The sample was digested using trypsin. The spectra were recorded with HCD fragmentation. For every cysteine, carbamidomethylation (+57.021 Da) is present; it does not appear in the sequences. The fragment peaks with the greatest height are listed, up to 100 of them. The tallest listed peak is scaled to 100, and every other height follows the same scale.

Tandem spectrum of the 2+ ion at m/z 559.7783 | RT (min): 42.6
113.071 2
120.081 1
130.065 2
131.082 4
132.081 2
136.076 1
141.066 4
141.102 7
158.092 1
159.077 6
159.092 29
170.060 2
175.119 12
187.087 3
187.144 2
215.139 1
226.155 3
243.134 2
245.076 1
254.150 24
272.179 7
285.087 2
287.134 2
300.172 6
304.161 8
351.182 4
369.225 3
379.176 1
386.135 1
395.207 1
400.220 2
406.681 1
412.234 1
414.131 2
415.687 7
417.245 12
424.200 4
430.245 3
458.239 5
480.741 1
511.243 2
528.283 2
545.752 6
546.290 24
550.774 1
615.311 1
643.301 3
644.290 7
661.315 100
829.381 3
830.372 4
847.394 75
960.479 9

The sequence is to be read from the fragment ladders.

In neutral form, the 2+ precursor at m/z 559.7783 has a mass of 1117.542 Da.

y ladder, read from the C-terminal end, beginning with water plus a proton (19.018):
y1 175.119: +156.101 = R
y2 304.161: +129.042 = E
y3 417.245: +113.084 = L/I
y4 546.290: +129.045 = E
y5 661.315: +115.025 = perhaps D
y6 847.394: +186.079 = W
y7 960.479: +113.085 = L/I
Taking the last y ion from MH+ leaves 158.07 = a mass that would fit A + S, or G + T

b ions, from the N-terminus, starting at a proton (1.007):
b2 159.077: +158.070 = a mass that would fit A + S, or G + T
b4 458.239: +299.162 = a mass that would fit L/I + W

These steps get as far as {158.070}LW{115.025}ELER, leaving the gaps open. Each L may be isoleucine.

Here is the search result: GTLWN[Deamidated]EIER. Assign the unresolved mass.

Gap 158.070 -> GT (158.069)
Gap 115.025 -> N[Deamidated] (115.027)
Total: 1117.540 Da calculated, 1117.542 Da from the precursor.

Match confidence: 99%
Fragment assignments: a2 (131.082), b2-H2O (141.066), y1-NH3 (158.092), b2 (159.077), imm W (159.092), y1 (175.119), internal-TL-CO (187.144), internal-TL (215.139), internal-EI (243.134), internal-N[Deamidated]E (245.076), b3-H2O (254.150), y2-NH3 (287.134), internal-LW (300.172), y2 (304.161), y3-NH3 (400.220), y6-NH3^2+ (415.687), y3 (417.245), y6^2+ (424.200), a4 (430.245), b4 (458.239), y7^2+ (480.741), y4-H2O (528.283), y4 (546.290), precursor-H2O^2+ (550.774), y5-H2O (643.301), y5-NH3 (644.290), y5 (661.315), y6-H2O (829.381), y6-NH3 (830.372), y6 (847.394), y7 (960.479)